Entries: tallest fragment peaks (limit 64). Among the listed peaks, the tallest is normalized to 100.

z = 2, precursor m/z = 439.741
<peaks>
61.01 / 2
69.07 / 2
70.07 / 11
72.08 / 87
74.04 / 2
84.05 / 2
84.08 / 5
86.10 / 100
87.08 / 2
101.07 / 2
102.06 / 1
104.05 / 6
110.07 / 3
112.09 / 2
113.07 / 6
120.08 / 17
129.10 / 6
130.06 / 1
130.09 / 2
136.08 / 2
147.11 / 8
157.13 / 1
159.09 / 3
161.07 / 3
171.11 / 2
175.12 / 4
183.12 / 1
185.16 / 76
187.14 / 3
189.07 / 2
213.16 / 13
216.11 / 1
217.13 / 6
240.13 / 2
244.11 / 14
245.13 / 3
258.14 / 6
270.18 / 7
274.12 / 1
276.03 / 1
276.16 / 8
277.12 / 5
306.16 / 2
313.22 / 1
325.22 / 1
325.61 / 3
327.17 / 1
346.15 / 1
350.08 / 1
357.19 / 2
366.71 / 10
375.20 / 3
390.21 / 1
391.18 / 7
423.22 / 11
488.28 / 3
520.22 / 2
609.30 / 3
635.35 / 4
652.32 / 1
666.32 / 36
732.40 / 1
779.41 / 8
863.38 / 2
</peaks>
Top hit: VIGWFEK
Estimated probability: 99%
Formula: C44H63N9O10; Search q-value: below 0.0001; Source protein: 3-isopropylmalate dehydrogenase (leuB, A1AZ60); Position in protein: 25-31; Protein's organism: Paracoccus denitrificans; Precursor neutral mass: 877.467 Da
Fragment annotation:
- L/I immonium, 86.10
- V immonium, 72.08
- a2, 185.16
- y5, 666.32
- F immonium, 120.08
- GW internal, 244.11
- b2, 213.16
- y3, 423.22
- y2, 276.16
- y1, 147.11
- y6, 779.41
- b3, 270.18
- GWF internal, 391.18
- y2-H2O, 258.14
- y1-H2O, 129.10
- FE internal, 277.12
- K-NH3 immonium, 84.08
- W immonium, 159.09
- y4, 609.30
- GWFE internal, 520.22
- E-H2O immonium, 84.05
- y1-NH3, 130.09
- IG internal, 171.11
- IGW internal, 357.19
- GW-CO internal, 216.11
- E immonium, 102.06
- y6++, 390.21
Likely also present: FPFIGNGK/2 at m/z 440.24, with b2 245.13, y4 375.20, y5 488.28, y6 635.35, y7 732.40

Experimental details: The sample was taken from Paracoccus denitrificans SD1. Conditions of this sample: material: cells. Cleaved with trypsin. Fragmentation by HCD; spectra measured on Orbitrap Exploris 480.